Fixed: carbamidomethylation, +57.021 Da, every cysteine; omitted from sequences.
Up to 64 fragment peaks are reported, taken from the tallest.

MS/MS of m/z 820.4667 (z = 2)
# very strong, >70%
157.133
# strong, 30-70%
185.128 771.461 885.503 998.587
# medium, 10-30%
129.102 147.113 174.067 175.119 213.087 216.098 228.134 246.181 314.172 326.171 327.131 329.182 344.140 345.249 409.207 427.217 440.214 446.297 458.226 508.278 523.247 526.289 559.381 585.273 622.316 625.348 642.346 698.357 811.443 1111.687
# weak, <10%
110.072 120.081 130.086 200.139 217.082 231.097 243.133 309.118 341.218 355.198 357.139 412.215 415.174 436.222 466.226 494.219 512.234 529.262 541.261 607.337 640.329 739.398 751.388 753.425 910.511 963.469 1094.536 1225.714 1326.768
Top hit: AIETNLLNPDLTVVK
How sure: very strong
Modified residues: none
Calculated monoisotopic mass: 1638.9192 Da
Error: -0.2 ppm
Share of listed intensity explained: 67%
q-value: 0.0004
Ions assigned:
129.10 → y1-H2O
130.09 → y1-NH3
147.11 → y1
157.13 → a2
185.13 → b2
200.14 → internal NL-CO
213.09 → internal PD
216.10 → internal TN
228.13 → internal NL
231.10 → internal ET
243.13 → internal IE
246.18 → y2
314.17 → b3
326.17 → internal PDL
327.13 → internal NPD
329.18 → internal TNL
341.22 → internal NLL
345.25 → y3
427.22 → internal PDLT
440.21 → internal LNPD
446.30 → y4
458.23 → internal IETN
512.23 → b5-NH3
526.29 → internal PDLTV
529.26 → b5
559.38 → y5
642.35 → b6
771.46 → y7
885.50 → y8
998.59 → y9
1225.71 → y11
1326.77 → y12

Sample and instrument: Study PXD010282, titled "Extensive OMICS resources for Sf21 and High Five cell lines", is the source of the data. The study covers Spodoptera frugiperda and Trichoplusia ni. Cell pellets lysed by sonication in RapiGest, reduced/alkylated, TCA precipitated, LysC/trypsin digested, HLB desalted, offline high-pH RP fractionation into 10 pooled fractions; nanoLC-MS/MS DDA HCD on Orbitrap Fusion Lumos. Sample details: strain: Sf21; material: cells; extract: tryptic peptides, high pH reversed-phase prefractionated; method: MaxQuant Andromeda peak list, HCD FTMS. Proteins were cut into peptides with trypsin. The software merged each recognised isotope cluster into one peak at charge 1.